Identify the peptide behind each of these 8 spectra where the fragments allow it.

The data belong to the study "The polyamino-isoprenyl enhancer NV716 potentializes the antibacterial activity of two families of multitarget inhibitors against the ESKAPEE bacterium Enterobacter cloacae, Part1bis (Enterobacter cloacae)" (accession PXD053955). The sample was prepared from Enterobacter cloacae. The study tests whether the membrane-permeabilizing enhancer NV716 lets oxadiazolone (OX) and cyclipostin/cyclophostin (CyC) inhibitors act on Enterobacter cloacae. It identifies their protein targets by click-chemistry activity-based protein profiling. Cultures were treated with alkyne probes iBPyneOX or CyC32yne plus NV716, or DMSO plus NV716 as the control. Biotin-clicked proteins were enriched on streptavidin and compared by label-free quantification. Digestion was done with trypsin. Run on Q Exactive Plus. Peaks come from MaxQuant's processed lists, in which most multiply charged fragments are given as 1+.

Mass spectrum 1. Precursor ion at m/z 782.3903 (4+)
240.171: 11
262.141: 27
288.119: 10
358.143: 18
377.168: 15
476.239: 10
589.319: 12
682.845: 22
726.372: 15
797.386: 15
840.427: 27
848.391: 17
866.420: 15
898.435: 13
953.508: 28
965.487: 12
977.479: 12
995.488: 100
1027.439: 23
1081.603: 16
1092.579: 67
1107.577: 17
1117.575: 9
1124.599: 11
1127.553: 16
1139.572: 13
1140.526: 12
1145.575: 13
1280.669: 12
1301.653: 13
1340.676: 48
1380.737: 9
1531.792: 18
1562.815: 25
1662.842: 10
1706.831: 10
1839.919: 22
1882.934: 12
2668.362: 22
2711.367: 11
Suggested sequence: TGEQFERPVTVGYMYMLK(+43.01)LNHLVDDK
ID confidence: 0.85
Formula: C139H216N36O42S2 | Calculated monoisotopic mass: 3125.5314 Da | Mass error: +0.2 ppm | Intensity explained: 36% | Order taken from the database: T1-E3, F5-R7, P8-T10, Y15-L17, D25-K26
Fragment matches: 262.141 -> y2; 288.119 -> b3; 377.168 -> y3; 476.239 -> y4; 589.319 -> y5; 726.372 -> y6; 840.427 -> y7; 848.391 -> b7; 953.508 -> y8; 1107.577 -> y9-NH3; 1124.599 -> y9; 1127.553 -> b10-H2O; 1145.575 -> b10; 1301.653 -> b12; 1531.792 -> y12; 1662.842 -> y13; 1882.934 -> y15; 2711.367 -> y22

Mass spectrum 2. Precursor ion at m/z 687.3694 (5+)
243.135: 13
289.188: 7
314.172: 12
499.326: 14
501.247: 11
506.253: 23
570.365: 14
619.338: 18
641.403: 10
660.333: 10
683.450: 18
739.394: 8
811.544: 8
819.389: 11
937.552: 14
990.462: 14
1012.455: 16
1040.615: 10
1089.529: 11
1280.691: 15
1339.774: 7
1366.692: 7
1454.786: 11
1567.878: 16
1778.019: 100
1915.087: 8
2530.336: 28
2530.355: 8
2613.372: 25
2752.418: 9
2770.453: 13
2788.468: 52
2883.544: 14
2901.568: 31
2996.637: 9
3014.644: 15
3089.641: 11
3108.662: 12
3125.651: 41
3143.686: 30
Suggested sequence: AIELLGTM(+57.02)QGGYNIHPLIDALDNDKLAPIAAK
ID confidence: 0.20
Lower-ranked matches: AIELLGTMQGGYNIH(+57.02)PLIDALDNDKLAPIAAK (confidence 0.10)
Fragment matches (first sequence): 289.188 -> y3; 314.172 -> b3; 499.326 -> y5; 570.365 -> y6; 683.450 -> y7; 811.544 -> y8; 1040.615 -> y10; 1339.774 -> y13; 1366.692 -> b25-H2O²⁺; 1454.786 -> y14; 1567.878 -> y15; 1778.019 -> y17; 1915.087 -> y18; 2530.336 -> y24-NH3

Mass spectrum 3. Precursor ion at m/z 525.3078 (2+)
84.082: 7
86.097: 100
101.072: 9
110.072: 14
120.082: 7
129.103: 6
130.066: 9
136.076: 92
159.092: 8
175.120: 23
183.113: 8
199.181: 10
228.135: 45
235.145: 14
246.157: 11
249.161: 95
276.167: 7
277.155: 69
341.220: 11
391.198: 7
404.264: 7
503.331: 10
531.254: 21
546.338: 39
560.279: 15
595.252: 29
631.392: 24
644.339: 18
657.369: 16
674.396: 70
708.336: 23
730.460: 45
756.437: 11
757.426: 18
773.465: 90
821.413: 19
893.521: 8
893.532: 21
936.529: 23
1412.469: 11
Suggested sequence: IYVQVK(+43.01)TR
ID confidence: 0.80
Fragment matches: 86.097 -> L/I immonium; 101.072 -> Q immonium; 136.076 -> Y immonium; 175.120 -> y1; 228.135 -> int(VQ); 249.161 -> a2; 276.167 -> y2; 277.155 -> b2; 391.198 -> int(YVQ); 546.338 -> y4; 657.369 -> y5-NH3; 674.396 -> y5; 756.437 -> b6-H2O; 757.426 -> b6-NH3; 773.465 -> y6; 936.529 -> y7

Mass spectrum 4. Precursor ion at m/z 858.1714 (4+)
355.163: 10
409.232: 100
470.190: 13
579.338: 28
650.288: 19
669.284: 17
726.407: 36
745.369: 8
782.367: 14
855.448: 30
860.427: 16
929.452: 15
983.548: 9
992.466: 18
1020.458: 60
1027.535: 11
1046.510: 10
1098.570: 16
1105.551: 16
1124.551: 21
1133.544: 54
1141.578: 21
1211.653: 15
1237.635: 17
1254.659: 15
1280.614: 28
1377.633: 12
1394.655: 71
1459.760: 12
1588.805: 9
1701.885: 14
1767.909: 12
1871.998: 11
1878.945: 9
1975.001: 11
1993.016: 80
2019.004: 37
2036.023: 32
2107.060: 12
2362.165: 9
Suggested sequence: none found

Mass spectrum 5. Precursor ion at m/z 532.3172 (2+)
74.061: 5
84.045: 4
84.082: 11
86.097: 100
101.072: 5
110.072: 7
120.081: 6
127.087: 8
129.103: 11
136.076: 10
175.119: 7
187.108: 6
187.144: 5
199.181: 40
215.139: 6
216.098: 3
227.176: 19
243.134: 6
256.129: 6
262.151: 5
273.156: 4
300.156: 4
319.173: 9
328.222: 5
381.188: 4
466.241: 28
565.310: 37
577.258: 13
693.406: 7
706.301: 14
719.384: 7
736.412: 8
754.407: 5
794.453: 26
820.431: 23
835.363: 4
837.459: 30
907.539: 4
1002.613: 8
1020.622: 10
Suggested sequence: LLTK(+43.01)VFGSR
ID confidence: 0.90
Formula: C48H82N14O13 | Calculated monoisotopic mass: 1062.6186 Da | Mass error: +1.2 ppm | Intensity explained: 66% | Order taken from the database: none
Fragment matches: 74.061 -> T immonium; 86.097 -> L/I immonium; 120.081 -> F immonium; 175.119 -> y1; 187.144 -> int(LT-CO); 199.181 -> a2; 215.139 -> int(LT); 227.176 -> b2; 262.151 -> y2; 273.156 -> int(TK(+43.01)); 319.173 -> y3; 328.222 -> b3; 466.241 -> y4; 565.310 -> y5; 719.384 -> y6-NH3; 736.412 -> y6; 820.431 -> y7-NH3; 837.459 -> y7

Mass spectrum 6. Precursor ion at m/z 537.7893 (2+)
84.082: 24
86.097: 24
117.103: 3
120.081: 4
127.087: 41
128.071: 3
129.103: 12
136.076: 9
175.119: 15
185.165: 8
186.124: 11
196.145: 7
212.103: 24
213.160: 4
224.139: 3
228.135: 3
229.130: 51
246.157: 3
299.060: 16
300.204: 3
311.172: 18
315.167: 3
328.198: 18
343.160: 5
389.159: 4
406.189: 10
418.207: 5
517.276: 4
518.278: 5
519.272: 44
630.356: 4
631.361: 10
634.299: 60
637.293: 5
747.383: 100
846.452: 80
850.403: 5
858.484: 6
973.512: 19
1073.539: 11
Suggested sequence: GK(+43.01)VLDIC(+57.02)AR
ID confidence: 0.80
Lower-ranked matches: (+43.01)-GKVLDIC(+57.02)AR (confidence 0.05)
Protein match: Serine hydroxymethyltransferase (glyA, A0ABD0BPN9) | Taxon: Enterobacter cloacae
Fragment matches (first sequence): 86.097 -> L/I immonium; 175.119 -> y1; 185.165 -> int(VL-CO); 212.103 -> b2-NH3; 213.160 -> int(VL); 229.130 -> b2; 246.157 -> y2; 300.204 -> a3; 311.172 -> b3-NH3; 328.198 -> b3; 389.159 -> y3-NH3; 406.189 -> y3; 519.272 -> y4; 634.299 -> y5; 747.383 -> y6; 846.452 -> y7

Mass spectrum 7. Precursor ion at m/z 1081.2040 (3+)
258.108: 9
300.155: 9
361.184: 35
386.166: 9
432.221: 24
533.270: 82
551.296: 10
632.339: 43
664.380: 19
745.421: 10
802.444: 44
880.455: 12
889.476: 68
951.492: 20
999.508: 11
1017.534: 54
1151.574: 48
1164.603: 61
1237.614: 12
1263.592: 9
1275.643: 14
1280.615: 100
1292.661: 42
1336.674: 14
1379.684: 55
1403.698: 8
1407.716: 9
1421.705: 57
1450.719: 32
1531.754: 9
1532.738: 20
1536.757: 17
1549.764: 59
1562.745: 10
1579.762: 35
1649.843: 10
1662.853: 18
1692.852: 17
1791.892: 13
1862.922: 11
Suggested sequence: K(+43.01)HEIISEAEAEVAEIQEQFQSGLVTAGER
ID confidence: 0.90
Formula: C138H221N39O51 | Calculated monoisotopic mass: 3240.5899 Da | Mass error: +0.1 ppm | Intensity explained: 94% | Protein match: DNA-directed RNA polymerase subunit beta' (rpoC, A0A7H8UAG5) | Taxon: Enterobacter cloacae | Order taken from the database: K1-I4, S6-E7, E9-A10, G27-R29
Fragment matches: 258.108 -> int(QE); 300.155 -> int(AEV); 361.184 -> y3; 386.166 -> int(QEQ); 432.221 -> y4; 533.270 -> y5; 551.296 -> b4; 632.339 -> y6; 664.380 -> b5; 745.421 -> y7; 802.444 -> y8; 880.455 -> b7; 889.476 -> y9; 951.492 -> b8; 1017.534 -> y10; 1151.574 -> b10; 1164.603 -> y11; 1263.592 -> b11-NH3; 1275.643 -> y12-NH3; 1280.615 -> b11; 1292.661 -> y12; 1379.684 -> b12; 1403.698 -> y13-H2O; 1421.705 -> y13; 1450.719 -> b13; 1531.754 -> y14-H2O; 1532.738 -> y14-NH3; 1549.764 -> y14; 1562.745 -> b14-NH3; 1579.762 -> b14; 1662.853 -> y15; 1692.852 -> b15; 1791.892 -> y16; 1862.922 -> y17

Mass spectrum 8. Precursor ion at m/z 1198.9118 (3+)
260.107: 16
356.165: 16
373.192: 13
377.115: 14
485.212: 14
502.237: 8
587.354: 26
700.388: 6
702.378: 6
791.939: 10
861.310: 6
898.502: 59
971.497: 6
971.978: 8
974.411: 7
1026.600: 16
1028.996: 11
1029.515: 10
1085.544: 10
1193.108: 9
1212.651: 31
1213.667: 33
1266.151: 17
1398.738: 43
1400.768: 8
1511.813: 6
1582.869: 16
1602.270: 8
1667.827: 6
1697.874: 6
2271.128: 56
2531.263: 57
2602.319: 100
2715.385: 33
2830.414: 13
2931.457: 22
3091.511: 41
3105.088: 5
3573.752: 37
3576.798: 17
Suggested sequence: QMLEC(+57.02)TDIAFLTLDDEDALWGEKPVDEVIAR at M+2
ID confidence: 0.99
Formula: C157H246N38O54S2 | Calculated monoisotopic mass: 3591.7113 Da | Intensity explained: 83% | Order taken from the database: Q1-M2, F10-L11, D15-E16, G21-E22, P24-V25, E27-R31
Fragment matches: 260.107 -> b2; 356.165 -> b3-NH3; 373.192 -> b3; 377.115 -> int(C(+57.02)TD); 485.212 -> b4-NH3; 502.237 -> b4; 587.354 -> y5; 702.378 -> y6; 791.939 -> y14²⁺; 861.310 -> b7-NH3; 898.502 -> y8; 971.497 -> y17²⁺; 974.411 -> b8-NH3; 1026.600 -> y9; 1028.996 -> y18²⁺; 1085.544 -> y19²⁺; 1212.651 -> y11; 1266.151 -> y22²⁺; 1398.738 -> y12; 1511.813 -> y13; 1582.869 -> y14; 1602.270 -> y28-NH3²⁺; 1697.874 -> y15; 2271.128 -> y20; 2531.263 -> y22; 2602.319 -> y23; 2715.385 -> y24; 2830.414 -> y25; 2931.457 -> y26; 3091.511 -> y27